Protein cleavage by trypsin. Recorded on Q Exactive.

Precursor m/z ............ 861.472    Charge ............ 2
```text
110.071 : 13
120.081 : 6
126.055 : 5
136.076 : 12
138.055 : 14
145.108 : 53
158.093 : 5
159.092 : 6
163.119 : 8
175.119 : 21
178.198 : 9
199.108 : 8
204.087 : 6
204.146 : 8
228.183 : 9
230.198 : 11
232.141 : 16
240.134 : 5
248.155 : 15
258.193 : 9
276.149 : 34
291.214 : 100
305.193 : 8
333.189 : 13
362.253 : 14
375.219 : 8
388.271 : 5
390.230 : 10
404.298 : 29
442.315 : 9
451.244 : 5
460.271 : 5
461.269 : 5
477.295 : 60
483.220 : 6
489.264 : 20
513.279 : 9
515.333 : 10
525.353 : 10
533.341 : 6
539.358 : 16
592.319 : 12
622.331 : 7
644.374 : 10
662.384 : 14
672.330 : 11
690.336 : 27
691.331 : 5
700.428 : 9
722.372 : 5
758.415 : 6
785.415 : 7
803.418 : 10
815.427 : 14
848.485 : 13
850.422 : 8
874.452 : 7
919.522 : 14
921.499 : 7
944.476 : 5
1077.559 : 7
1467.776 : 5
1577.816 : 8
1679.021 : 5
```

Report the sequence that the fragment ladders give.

Taking the precursor at m/z 861.472 with its charge of 2+, we get a neutral mass of 1720.929 Da.

The y-ion series, read from the C-terminus, with a start of 19.018 (water plus a proton):
y1 291.214: +272.196 = K(+144.10)
y2 404.298: +113.084 = L/I
y3 533.341: +129.043 = E
y4 662.384: +129.043 = E
y6 848.485: +186.101 = maybe S + V; order not shown
y7 919.522: +71.037 = A
Step from the last y ion to MH+: 802.41 = an open gap

b ladder, starting at 1.007 for a proton, read from the N-terminus:
b1 276.149: +275.142 = M with the terminal +144.10
b2 375.219: +99.070 = V
b3 489.264: +114.045 = N
b5 690.336: +201.072 = maybe N + S; order not shown
b6 803.418: +113.082 = L/I
b7 874.452: +71.034 = A

So far the sequence reads (itraq4)-MVN<gap 201.072>LA<gap 186.101>EELK(itraq4), with masses in place of the unread parts. Leu and Ile weigh the same, so both are written L.

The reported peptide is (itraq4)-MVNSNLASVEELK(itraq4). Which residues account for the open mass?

- SN: calculated 201.075, observed 201.072
- SV: calculated 186.100, observed 186.101
Its calculated mass is 1720.927 Da, and the precursor gives 1720.929.

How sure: confident
Interpreted peaks:
mz,ion
291.21,y1
404.30,y2
533.34,y3
662.38,y4
848.49,y6
919.52,y7
460.27,y7(2+)
276.15,b1
375.22,b2
489.26,b3
690.34,b5
803.42,b6
874.45,b7
515.33,y3-H2O
644.37,y4-H2O
672.33,b5-H2O
785.42,b6-H2O
944.48,b8-NH3
248.16,a1
461.27,a3
145.11,whole tag